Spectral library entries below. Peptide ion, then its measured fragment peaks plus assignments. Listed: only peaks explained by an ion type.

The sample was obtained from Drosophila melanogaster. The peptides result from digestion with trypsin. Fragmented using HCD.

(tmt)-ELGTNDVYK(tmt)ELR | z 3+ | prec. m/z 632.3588
```
112.087 → 0.080 "R-17 immonium"
136.076 → 0.306 "Y immonium"
158.093 → 0.087 "y1-17"
175.119 → 0.503 "y1"
230.170 → 1.000 "intact tag"
271.177 → 0.060 "y2-17"
288.203 → 0.243 "y2"
331.218 → 0.078 "a1"
359.213 → 0.201 "b1"
472.299 → 0.083 "b2"
518.822 → 0.134 "y6(2+)"
529.319 → 0.093 "b3"
630.369 → 0.062 "b4"
768.935 → 0.052 "y11(2+)"
804.440 → 0.062 "b10(2+)"
859.437 → 0.241 "b6"
```
Confidence: 99%

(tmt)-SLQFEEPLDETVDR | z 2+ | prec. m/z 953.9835
```
101.071 → 0.129 "Q immonium"
112.088 → 0.103 "R-17 immonium"
120.081 → 0.085 "F immonium"
158.093 → 0.066 "y1-17"
175.119 → 0.666 "y1"
230.170 → 1.000 "intact tag"
273.119 → 0.161 "y2-17"
289.207 → 0.293 "a1"
290.146 → 0.095 "y2"
317.202 → 0.741 "b1"
326.171 → 0.234 "internal PLD"
402.292 → 0.131 "a2"
430.286 → 0.227 "b2"
455.213 → 0.101 "internal EPLD"
490.261 → 0.088 "y4"
558.345 → 0.274 "b3"
619.305 → 0.209 "y5"
705.414 → 0.132 "b4"
```
Confidence: 99%

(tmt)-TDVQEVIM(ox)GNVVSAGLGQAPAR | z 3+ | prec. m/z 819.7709
```
141.103 → 0.037 "internal AP-28"
158.093 → 0.032 "y1-17"
169.098 → 0.088 "internal AP"
172.072 → 0.073 "internal GN"
175.119 → 0.183 "y1"
186.088 → 0.047 "internal GQ"
205.065 → 0.125 "internal M(ox)G"
230.170 → 0.132 "intact tag"
258.109 → 0.037 "internal QE"
261.127 → 0.079 "internal IM(ox)"
271.141 → 0.054 "internal GNV"
318.149 → 0.033 "internal IM(ox)G"
319.108 → 0.116 "internal M(ox)GN"
326.183 → 0.203 "y3-17"
331.220 → 0.032 "b1"
343.210 → 0.135 "y3"
354.178 → 0.044 "internal GQAP"
397.220 → 0.058 "y4-17"
414.247 → 0.092 "y4"
418.176 → 0.035 "internal M(ox)GNV"
432.192 → 0.033 "internal IM(ox)GN"
446.246 → 0.226 "b2"
542.306 → 0.036 "y5"
545.315 → 0.252 "b3"
599.327 → 0.219 "y6"
645.379 → 0.032 "a4"
673.374 → 0.335 "b4"
712.412 → 0.058 "y7"
769.433 → 0.278 "y8"
774.421 → 0.134 "a5"
802.417 → 1.000 "b5"
840.470 → 0.172 "y9"
873.490 → 0.113 "a6"
901.485 → 0.734 "b6"
927.503 → 0.510 "y10"
996.558 → 0.032 "b7-18"
1014.570 → 0.320 "b7"
1026.572 → 0.447 "y11"
1125.641 → 0.062 "y12"
1296.706 → 0.078 "y14"
1379.745 → 0.043 "y15-64"
1380.746 → 0.043 "y15-64 M+1"
```
Confidence: 99%

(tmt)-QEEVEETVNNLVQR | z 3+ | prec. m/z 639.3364
```
102.055 → 0.447 "E immonium"
158.093 → 0.082 "y1-17"
173.129 → 0.128 "internal TV-28"
175.119 → 0.564 "y1"
200.139 → 0.094 "internal NL-28"
201.123 → 0.080 "internal TV"
214.119 → 0.069 "internal VN"
228.134 → 0.105 "internal NL"
229.093 → 0.253 "internal NN"
230.171 → 0.449 "intact tag"
241.082 → 0.131 "internal EE-18"
259.092 → 0.080 "internal EE"
286.151 → 0.162 "y2-17"
303.178 → 0.127 "y2"
328.161 → 0.076 "internal VNN"
330.234 → 0.121 "a1"
342.177 → 0.215 "internal NNL"
358.228 → 0.280 "b1"
385.219 → 0.065 "y3-17"
402.246 → 0.186 "y3"
441.246 → 0.062 "internal VNNL"
459.277 → 0.076 "a2"
487.272 → 0.492 "b2"
515.331 → 0.083 "y4"
588.320 → 0.246 "a3"
616.315 → 1.000 "b3"
629.374 → 0.111 "y5"
687.388 → 0.135 "a4"
715.383 → 0.360 "b4"
726.391 → 0.062 "y6-17"
743.415 → 0.144 "y6"
816.430 → 0.060 "a5"
844.426 → 0.261 "b5"
973.469 → 0.094 "b6"
1056.502 → 0.071 "b7-18"
```
Confidence: 99%

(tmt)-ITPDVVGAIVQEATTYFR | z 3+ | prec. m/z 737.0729
```
120.081 → 0.316 "F immonium"
136.076 → 0.170 "Y immonium"
175.119 → 0.109 "y1"
228.134 → 0.112 "internal VGA"
230.171 → 1.000 "intact tag"
444.303 → 0.110 "b2"
586.302 → 0.090 "y4"
656.384 → 0.327 "b4"
755.452 → 0.349 "b5"
758.386 → 0.066 "y6"
911.539 → 0.106 "b7"
982.580 → 0.148 "b8"
983.583 → 0.157 "b8 M+1"
1015.492 → 0.080 "y8"
1016.492 → 0.083 "y8 M+1"
1095.660 → 0.092 "b9"
```
Confidence: 99%